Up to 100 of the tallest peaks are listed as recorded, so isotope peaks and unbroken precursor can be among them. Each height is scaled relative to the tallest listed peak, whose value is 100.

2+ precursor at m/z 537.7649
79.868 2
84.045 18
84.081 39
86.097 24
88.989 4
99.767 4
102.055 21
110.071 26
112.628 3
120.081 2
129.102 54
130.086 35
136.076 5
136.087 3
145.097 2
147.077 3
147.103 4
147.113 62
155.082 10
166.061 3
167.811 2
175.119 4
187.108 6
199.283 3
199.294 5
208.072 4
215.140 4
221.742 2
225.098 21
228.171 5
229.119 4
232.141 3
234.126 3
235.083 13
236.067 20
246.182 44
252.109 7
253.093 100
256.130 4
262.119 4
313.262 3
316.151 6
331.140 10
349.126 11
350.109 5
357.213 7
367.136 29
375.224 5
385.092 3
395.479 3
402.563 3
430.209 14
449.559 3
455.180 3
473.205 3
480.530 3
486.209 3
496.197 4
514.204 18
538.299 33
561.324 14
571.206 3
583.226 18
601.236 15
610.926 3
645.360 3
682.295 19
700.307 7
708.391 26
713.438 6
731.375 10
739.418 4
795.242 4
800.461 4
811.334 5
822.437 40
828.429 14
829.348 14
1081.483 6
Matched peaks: y1+ +K at 147.11, y2+ +V at 246.18, y3+ +E at 375.22, y5+ +SV at 561.32, y6+ +F at 708.39, y7+ +N at 822.44, b2+ +DH at 253.09, b3+ +N at 367.14, b4+ +F at 514.20, b5+ +S at 601.24, b6+ +V at 700.31, b7+ +E at 829.35, y1-H2O+ at 129.10, y1-NH3+ at 130.09, y2-H2O+ at 228.17, y3-H2O+ at 357.21, b2-H2O+ at 235.08, b3-H2O+ at 349.13, b3-NH3+ at 350.11, b4-H2O+ at 496.20, b5-H2O+ at 583.23, b6-H2O+ at 682.30, b7-H2O+ at 811.33, a2+ at 225.10, a4+ at 486.21, internal-SV at 187.11, internal-VE at 229.12, internal-NF-CO at 234.13, internal-HN at 252.11, internal-NF at 262.12, internal-SVE at 316.15, imm(E-H2O) at 84.05, imm(K-NH3) at 84.08, imm(E) at 102.06, imm(H) at 110.07, imm(F) at 120.08
Candidate: DHNFSVEVK
Confidence: secure
Also possible: none found
PTMs: none
Calculated monoisotopic mass: 1073.5142 Da
Error: +1.0 ppm
Share of listed intensity explained: 73%
Backbone bonds with an ion: 7 of 8
Source protein: carbonic anhydrase (G4VP62)
Residues: 61-69

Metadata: Material from Schistosoma mansoni was analysed. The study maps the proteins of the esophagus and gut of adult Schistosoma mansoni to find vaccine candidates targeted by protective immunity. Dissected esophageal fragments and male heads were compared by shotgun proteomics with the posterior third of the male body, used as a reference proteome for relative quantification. The sample: material: esophageal fragment; time: adult, 45 days after mouse infection. The enzyme used for digestion was trypsin.